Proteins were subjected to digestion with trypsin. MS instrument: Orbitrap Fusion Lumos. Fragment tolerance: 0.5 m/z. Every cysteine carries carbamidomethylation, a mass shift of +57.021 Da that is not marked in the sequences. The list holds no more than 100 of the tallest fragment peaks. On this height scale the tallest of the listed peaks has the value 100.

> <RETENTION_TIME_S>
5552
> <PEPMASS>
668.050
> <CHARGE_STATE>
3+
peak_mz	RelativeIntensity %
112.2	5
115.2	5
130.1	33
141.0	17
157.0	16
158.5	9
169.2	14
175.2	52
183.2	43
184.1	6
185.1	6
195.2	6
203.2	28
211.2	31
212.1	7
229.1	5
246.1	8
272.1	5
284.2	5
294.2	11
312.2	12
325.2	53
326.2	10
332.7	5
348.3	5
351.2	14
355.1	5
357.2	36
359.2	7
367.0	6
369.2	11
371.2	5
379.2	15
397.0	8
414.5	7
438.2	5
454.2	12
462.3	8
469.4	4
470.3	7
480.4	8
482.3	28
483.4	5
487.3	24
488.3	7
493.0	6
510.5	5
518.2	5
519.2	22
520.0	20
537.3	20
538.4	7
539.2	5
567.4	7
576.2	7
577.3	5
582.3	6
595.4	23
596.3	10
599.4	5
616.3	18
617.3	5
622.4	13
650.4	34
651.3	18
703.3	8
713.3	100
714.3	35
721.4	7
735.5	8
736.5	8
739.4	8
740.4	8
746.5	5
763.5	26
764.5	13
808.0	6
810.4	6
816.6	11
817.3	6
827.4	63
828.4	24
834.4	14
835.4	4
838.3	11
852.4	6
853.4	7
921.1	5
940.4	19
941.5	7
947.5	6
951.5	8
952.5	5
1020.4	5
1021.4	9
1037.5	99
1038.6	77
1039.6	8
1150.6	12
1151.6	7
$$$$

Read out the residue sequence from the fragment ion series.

Precursor neutral mass is 2001.128 Da (m/z 668.050, charge state 3+).

Reading the y ions from the C-terminus, with water plus a proton (19.018) as the start:
y1 175.2: +156.2 = R
y2 246.1: +70.9 = A
y3 359.2: +113.1 = L/I
y4 487.3: +128.1 = K/Q
y5 616.3: +129.0 = E
y6 713.3: +97.0 = P
y7 827.4: +114.1 = N
y8 940.4: +113.0 = L/I
y9 1037.5: +97.1 = P
y10 1150.6: +113.1 = L/I
Last y ion to whole peptide (MH+): 851.5 = an unresolved gap

b ladder, read from the N-terminal end, beginning with a proton (1.007):
b2 203.2: +202.2 = perhaps A + M, or D + S, or T + T (order unknown)
b4 371.2: +168.0 = perhaps A + P (order unknown)
b 739.4: +368.2 = an unresolved gap
b 852.4: +113.0 = L/I

What the steps support is [202.2][168.0][368.2]LLPLNPE(K/Q)LAR; they leave the rest open. Each L may be isoleucine.

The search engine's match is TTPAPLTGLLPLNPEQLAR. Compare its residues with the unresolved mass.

The gap of 202.2 is TT, calculated 202.095.
The gap of 168.0 is PA, calculated 168.090.
The gap of 368.2 is PLTG, calculated 368.206.
Total: 2001.126 Da calculated, 2001.128 Da from the precursor.

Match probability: 0.99
Annotated peaks: 713.3 y6, 1037.5 y9, 1038.6 y9 13C, 827.4 y7, 175.2 y1, 357.2 y6 2+, 714.3 y6 13C, 203.2 b2, 487.3 y4, 828.4 y7 13C, 519.2 y9 2+, 940.4 y8, 616.3 y5, 157.0 y1-H2O, 834.4 b9-H2O, 1150.6 y10, 816.6 y15 2+, 739.4 b8, 951.5 y18 2+, 246.1 y2, 941.5 y8 13C, 359.2 y3, 721.4 b8-H2O, 488.3 y4 13C, 1151.6 y10 13C, 947.5 b10-H2O, 852.4 b9, 810.4 y7-NH3, 371.2 b4, 272.1 a3, 617.3 y5 13C, 229.1 y2-NH3, 835.4 b9-H2O 13C